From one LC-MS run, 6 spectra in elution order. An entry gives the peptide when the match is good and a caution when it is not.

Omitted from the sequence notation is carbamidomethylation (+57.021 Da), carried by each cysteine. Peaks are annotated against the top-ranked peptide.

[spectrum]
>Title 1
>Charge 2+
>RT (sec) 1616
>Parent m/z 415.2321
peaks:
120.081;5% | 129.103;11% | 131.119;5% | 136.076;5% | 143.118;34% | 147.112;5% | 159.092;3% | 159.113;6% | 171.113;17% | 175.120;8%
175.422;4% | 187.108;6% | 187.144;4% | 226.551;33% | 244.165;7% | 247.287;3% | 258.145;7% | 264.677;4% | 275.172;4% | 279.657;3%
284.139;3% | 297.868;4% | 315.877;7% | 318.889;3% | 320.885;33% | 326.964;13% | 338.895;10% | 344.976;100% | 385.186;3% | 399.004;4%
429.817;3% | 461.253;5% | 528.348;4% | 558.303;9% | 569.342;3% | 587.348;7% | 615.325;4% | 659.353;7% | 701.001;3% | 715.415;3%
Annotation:
129.103 y1-H2O
143.118 a2
147.112 y1
159.092 immonium W
171.113 b2
244.165 a3
258.145 y2-NH3
275.172 y2
279.657 y4++
385.186 int(TPW)
461.253 y3
558.303 y4
659.353 y5
Leading candidate: AVTPWQK, very high, 99%
Elemental formula: C39H60N10O10
Precursor error: +0.3 ppm
Bonds covered: 5 of 6

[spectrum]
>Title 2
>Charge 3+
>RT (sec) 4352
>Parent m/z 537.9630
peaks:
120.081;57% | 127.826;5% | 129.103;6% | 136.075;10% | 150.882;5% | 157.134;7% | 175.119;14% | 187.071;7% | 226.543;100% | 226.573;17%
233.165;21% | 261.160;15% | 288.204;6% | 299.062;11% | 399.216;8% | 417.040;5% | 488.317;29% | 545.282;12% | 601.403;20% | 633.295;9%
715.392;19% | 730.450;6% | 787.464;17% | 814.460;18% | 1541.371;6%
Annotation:
120.081 immonium F
136.075 immonium Y
175.119 y1
288.204 y2
488.317 y4
601.403 y5
730.450 y6
787.464 y7
Leading candidate: LTKGDYFGELSLLR, high, 90%
Elemental formula: C74H118N18O22
Precursor error: +0.2 ppm
Bonds covered: 6 of 13

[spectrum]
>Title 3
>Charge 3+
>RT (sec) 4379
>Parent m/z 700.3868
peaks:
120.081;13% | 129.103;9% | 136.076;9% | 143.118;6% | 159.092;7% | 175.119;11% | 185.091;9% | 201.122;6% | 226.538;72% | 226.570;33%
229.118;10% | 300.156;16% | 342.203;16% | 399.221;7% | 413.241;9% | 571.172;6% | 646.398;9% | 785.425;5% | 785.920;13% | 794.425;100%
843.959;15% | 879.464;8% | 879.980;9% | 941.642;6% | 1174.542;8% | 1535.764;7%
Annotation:
175.119 y1
185.091 int(PS)
201.122 a2
229.118 b2
300.156 int(DLA)
342.203 b3
399.221 int(DLAV)
413.241 b4
646.398 y5
785.425 y16-H2O++
794.425 y16++
843.959 y17++
Leading candidate: LDLAVPSLGGAGVSTDTLTRR, high, 90%
Elemental formula: C89H155N27O31
Precursor error: +0.2 ppm
Bonds covered: 6 of 20

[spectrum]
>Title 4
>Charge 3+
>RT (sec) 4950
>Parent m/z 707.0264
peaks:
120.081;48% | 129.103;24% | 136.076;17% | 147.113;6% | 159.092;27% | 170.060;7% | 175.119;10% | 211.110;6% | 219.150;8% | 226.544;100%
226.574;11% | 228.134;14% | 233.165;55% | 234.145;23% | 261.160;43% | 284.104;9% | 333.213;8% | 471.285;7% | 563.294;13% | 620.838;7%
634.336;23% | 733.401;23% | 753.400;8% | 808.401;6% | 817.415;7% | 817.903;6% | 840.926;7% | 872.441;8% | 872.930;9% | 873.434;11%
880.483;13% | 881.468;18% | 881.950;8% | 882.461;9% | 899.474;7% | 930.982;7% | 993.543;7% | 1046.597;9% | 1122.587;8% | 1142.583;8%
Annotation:
120.081 immonium F
159.092 immonium W
175.119 y1
284.104 b2-NH3
563.294 y5
634.336 y6
733.401 y7
880.483 y8
993.543 y9
1122.587 y10
Leading candidate: WNDELGPGKELFVASGMLR, high, 90%
Elemental formula: C95H147N25O28S
Precursor error: +0.3 ppm
Bonds covered: 7 of 18

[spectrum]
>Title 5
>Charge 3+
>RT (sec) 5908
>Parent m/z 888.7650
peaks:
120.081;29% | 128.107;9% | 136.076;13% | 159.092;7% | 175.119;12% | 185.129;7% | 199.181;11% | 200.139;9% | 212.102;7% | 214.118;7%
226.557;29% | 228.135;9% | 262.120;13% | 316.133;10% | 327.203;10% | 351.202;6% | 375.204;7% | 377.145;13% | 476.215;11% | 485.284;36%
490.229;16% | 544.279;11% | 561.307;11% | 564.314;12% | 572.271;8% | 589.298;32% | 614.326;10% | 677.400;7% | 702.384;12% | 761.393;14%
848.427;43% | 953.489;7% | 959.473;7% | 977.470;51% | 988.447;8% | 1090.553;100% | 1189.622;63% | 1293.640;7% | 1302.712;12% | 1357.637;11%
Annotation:
136.076 immonium Y
159.092 immonium W
175.119 y1
185.129 b2
Leading candidate: LASEADAVIAVVGLNADWETEGYDR, low, 60%

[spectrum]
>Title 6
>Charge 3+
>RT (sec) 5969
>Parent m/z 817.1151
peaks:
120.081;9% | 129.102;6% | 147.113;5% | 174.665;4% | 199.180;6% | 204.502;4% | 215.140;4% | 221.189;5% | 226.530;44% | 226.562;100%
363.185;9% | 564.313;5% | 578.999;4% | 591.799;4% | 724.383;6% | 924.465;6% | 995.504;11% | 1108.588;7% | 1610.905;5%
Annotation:
120.081 immonium F
129.102 y1-H2O
147.113 y1
199.180 a2
363.185 y3
724.383 y6
924.465 y8
995.504 y9
1108.588 y10
Leading candidate: LIGNSMILGSLEILAEAFTLSEK, high, 90%
Elemental formula: C110H185N25O35S
Precursor error: +2.0 ppm
Bonds covered: 6 of 22

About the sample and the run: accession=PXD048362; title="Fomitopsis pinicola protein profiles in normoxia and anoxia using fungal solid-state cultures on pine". The sample is from Fomitopsis pinicola. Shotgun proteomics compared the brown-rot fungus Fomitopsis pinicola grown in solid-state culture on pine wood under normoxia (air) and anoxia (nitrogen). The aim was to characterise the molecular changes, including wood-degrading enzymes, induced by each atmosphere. Proteins were cut into peptides with trypsin. MS/MS acquired on Orbitrap Exploris 480.